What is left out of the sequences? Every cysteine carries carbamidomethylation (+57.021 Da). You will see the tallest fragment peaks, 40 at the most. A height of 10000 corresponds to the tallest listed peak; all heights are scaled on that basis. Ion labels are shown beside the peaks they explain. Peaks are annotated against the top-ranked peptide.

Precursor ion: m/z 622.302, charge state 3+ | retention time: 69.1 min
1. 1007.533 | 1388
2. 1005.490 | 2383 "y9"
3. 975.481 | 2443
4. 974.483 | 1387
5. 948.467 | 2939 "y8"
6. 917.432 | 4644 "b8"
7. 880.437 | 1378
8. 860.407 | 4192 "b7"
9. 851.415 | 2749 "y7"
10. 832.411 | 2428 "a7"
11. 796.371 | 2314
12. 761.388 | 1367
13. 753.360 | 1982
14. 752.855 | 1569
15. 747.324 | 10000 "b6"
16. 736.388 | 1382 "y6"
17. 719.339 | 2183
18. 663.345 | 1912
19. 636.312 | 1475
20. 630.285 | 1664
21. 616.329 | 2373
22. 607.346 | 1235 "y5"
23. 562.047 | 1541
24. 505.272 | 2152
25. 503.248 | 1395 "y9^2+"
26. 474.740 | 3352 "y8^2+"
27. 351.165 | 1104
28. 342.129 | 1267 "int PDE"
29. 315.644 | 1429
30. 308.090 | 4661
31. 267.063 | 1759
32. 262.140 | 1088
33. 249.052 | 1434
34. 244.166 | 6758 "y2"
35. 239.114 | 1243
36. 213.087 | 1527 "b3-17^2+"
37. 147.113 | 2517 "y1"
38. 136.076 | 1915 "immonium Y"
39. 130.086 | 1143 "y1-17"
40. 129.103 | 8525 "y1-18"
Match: [Formyl]-RPCFSALGPDETYVPK, probability 50%

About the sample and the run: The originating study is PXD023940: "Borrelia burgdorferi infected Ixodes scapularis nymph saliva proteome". Conditions of this sample: organism: Ixodes scapularis; material: saliva. Protease for the digest: trypsin. For these measurements the instrument was Q Exactive.